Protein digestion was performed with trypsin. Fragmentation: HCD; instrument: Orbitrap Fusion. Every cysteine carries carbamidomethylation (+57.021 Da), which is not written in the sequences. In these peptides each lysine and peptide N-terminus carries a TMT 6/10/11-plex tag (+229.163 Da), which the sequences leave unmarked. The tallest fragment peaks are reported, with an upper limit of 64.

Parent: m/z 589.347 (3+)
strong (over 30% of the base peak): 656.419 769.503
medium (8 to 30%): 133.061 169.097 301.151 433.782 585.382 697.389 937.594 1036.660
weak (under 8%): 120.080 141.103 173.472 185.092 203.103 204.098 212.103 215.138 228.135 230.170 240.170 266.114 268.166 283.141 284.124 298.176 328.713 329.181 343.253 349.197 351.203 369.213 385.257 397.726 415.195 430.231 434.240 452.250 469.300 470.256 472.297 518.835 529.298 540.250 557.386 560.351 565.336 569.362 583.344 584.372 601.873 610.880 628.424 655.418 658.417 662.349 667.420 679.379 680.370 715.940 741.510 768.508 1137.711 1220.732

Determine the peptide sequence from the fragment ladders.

Neutral precursor mass: 1765.019 Da, from m/z 589.347 at charge 3+.

y series, read from the C-terminus, beginning at water plus a proton (19.018):
y1 133.061: +114.043 = N
y2 204.098: +71.037 = A
y3 301.151: +97.053 = P
y4 415.195: +114.044 = N
Intact peptide (MH+) less the final y ion: 1350.83 = a gap of unknown composition

b series, read from the N-terminus, beginning at a proton (1.007):
b1 343.253: +342.246 = L/I with the terminal +229.16
b2 472.297: +129.044 = E
b3 585.382: +113.085 = L/I
b4 656.419: +71.037 = A
b5 769.503: +113.084 = L/I
b7 937.594: +168.091 = a gap that fits A + P (order open)
b8 1036.660: +99.066 = V
b9 1137.711: +101.051 = T

From b 1137.711, y 415.195 and the neutral mass: 214.13 = a gap that fits L/I + T (order open)

So far the sequence reads LELAL[168.091]VT[214.13]NPAN, with masses in place of the unread parts. I and L are not distinguished.

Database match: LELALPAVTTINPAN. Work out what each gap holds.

PA accounts for the 168.091 gap (calc. 168.090).
TI accounts for the 214.13 gap (calc. 214.132).
Its calculated mass is 1765.019 Da, and the precursor gives 1765.019.

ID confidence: 99%
Assigned peaks:
ion	m/z
y1	133.061
internal-PA-CO	141.103
internal-PA	169.097
internal-TT-H2O	185.092
internal-TT	203.103
y2	204.098
internal-NP	212.103
internal-TI	215.138
internal-IN	228.135
whole tag	230.170
internal-PAV	268.166
y3-H2O	283.141
y3-NH3	284.124
y3	301.151
internal-TIN	329.181
b1	343.253
internal-PAVT	369.213
y4	415.195
internal-TTIN	430.231
b2	472.297
a3	557.386
precursor-H2O^3+	583.344
b3	585.382
a4	628.424
b4	656.419
a5	741.510
b5	769.503
b7	937.594
b8	1036.660
b9	1137.711